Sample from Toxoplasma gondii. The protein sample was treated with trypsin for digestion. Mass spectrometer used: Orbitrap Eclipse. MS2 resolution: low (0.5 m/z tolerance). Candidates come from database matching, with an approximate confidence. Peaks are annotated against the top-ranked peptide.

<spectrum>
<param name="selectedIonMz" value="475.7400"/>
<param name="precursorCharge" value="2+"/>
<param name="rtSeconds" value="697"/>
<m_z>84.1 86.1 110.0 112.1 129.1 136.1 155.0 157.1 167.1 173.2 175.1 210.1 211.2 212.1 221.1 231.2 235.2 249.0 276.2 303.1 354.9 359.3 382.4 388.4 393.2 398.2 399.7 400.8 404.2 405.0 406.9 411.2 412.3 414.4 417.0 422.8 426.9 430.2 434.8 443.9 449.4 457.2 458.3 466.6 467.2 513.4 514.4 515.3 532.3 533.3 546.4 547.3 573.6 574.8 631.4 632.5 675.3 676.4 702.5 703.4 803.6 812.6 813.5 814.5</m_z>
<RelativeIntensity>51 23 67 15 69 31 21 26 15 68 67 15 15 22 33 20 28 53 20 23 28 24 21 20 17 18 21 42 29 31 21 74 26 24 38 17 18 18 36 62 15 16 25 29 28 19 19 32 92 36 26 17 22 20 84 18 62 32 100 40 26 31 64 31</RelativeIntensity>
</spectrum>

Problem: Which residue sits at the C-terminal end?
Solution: Arginine, R.

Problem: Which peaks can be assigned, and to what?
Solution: 175.1 = y(1) | 303.1 = y(2) | 404.2 = y(3) | 532.3 = y(4) | 631.4 = y(5) | 702.5 = y(6) | 803.6 = y(7) | 249.0 = b(2) | 157.1 = y(1)-H2O | 231.2 = b(2)-H2O | 221.1 = a(2) | 533.3 = y(4) isotope | 632.5 = y(5) isotope | 703.4 = y(6) isotope

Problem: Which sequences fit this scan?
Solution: M(+15.99)TAVQTQR
Est. probability: 0.99
Also possible: none close

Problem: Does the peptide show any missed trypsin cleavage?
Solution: It has none.